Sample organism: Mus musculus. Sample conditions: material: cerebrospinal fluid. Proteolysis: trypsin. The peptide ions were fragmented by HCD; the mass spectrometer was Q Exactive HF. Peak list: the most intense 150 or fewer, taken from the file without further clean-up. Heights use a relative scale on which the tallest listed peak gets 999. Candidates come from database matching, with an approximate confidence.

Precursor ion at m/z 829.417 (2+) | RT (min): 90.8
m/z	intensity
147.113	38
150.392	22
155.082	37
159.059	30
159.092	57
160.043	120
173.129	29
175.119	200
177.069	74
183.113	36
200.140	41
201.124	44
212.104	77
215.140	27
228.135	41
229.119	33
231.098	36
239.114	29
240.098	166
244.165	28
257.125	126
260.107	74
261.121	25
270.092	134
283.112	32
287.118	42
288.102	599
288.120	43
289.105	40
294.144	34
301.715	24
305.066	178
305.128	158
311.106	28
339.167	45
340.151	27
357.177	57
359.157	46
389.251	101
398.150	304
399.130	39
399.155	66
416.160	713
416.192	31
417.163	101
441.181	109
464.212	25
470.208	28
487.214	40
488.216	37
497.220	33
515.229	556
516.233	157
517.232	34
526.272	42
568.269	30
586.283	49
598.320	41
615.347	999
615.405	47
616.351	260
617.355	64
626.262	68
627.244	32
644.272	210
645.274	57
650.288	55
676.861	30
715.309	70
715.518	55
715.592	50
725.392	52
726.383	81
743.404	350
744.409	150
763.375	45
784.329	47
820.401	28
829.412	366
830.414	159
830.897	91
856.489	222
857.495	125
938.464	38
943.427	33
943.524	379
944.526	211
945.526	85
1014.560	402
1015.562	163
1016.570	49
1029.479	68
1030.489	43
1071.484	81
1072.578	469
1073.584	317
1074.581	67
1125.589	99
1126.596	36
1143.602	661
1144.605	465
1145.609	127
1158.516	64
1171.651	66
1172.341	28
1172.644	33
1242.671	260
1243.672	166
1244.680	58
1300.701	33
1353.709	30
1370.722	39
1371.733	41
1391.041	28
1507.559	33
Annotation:
* 175.119 = y1 +R
* 389.251 = y3 +TL
* 615.347 = y5 +PE
* 743.404 = y6 +Q
* 856.489 = y7 +L
* 943.524 = y8 +S
* 1014.560 = y9 +A
* 1143.602 = y10 +E
* 1242.671 = y11 +V
* 1370.722 = y12 +Q
* 160.043 = b1 +[Formyl]-M
* 288.102 = b2 +Q
* 416.160 = b3 +Q
* 515.229 = b4 +V
* 644.272 = b5 +E
* 715.309 = b6 +A
* 598.320 = y5-NH3
* 725.392 = y6-H2O
* 726.383 = y6-NH3
* 1125.589 = y10-H2O
* 1353.709 = y12-NH3
* 676.861 = y12-H2O^2+
* 270.092 = b2-H2O
* 398.150 = b3-H2O
* 399.130 = b3-NH3
* 497.220 = b4-H2O
* 626.262 = b5-H2O
* 627.244 = b5-NH3
* 784.329 = b7-H2O
* 260.107 = a2
* 829.412 = prec^2+
* 173.129 = internal SL-CO
* 183.113 = internal SL-H2O
* 200.140 = internal QV-CO
* 201.124 = internal SL
* 215.140 = internal TL
* 228.135 = internal QV
* 229.119 = internal VE
* 231.098 = internal ET
* 257.125 = internal QQ
* 288.120 = internal EAS
* 339.167 = internal QVE-H2O
* 357.177 = internal QVE
* 289.105 = b2 isotope
* 399.155 = b3-H2O isotope
* 417.163 = b3 isotope
* 516.233 = b4 isotope
* 517.232 = b4 2nd isotope
* 616.351 = y5 isotope
* 617.355 = y5 2nd isotope
* 645.274 = b5 isotope
* 744.409 = y6 isotope
* 857.495 = y7 isotope
* 944.526 = y8 isotope
* 945.526 = y8 2nd isotope
* 1015.562 = y9 isotope
* 1016.570 = y9 2nd isotope
* 1126.596 = y10-H2O isotope
* 1144.605 = y10 isotope
* 1145.609 = y10 2nd isotope
* 1243.672 = y11 isotope
* 1244.680 = y11 2nd isotope
* 1371.733 = y12 isotope
Ranked matches:
1. [Formyl]-MQQVEASLQPETLR, moderate, 80%